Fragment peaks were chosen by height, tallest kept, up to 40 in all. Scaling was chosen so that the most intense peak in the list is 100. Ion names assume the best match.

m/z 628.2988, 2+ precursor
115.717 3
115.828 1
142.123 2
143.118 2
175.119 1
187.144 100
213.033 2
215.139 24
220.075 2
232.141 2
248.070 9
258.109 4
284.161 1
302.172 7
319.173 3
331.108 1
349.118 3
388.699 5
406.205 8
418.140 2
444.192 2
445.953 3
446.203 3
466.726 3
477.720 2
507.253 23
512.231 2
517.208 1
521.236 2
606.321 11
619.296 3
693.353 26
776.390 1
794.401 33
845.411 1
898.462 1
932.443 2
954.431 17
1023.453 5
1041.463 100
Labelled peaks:
y1 175.119
y2 232.141
y3 319.173
y4 406.205
y5 507.253
y6 606.321
y7 693.353
y8 794.401
y9 954.431
y9^2 477.720
y10 1041.463
y10^2 521.236
b2 215.139
b3 302.172
y8-18 776.390
y8-18^2 388.699
y10-18 1023.453
y10-18^2 512.231
b3-18 284.161
b4-18 444.192
a2 187.144
precursor-18^2 619.296
int SC[+57.0215]-28 220.075
int SC[+57.0215] 248.070
int SC[+57.0215]T-18 331.108
int SC[+57.0215]T 349.118
Suggested sequence: TISC[+57.0215]TSVTSSGR
P(correct): 99%
Chemical formula: C48H86N16O21S; Intensity explained: 93%; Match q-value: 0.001; Precursor neutral mass: 1254.583 Da; Stretches of unproven order: T1-I2

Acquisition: Sample details: organism: mouse gut microbiome with Escherichia coli spike-in; material: feces peptides spiked with E. coli peptides; treatment: 13C-labeled E. coli peptide spike-in; dose: 2 atom% 13C. Proteolytic enzyme: trypsin. Fragmentation was carried out by HCD, with Orbitrap Fusion as the instrument.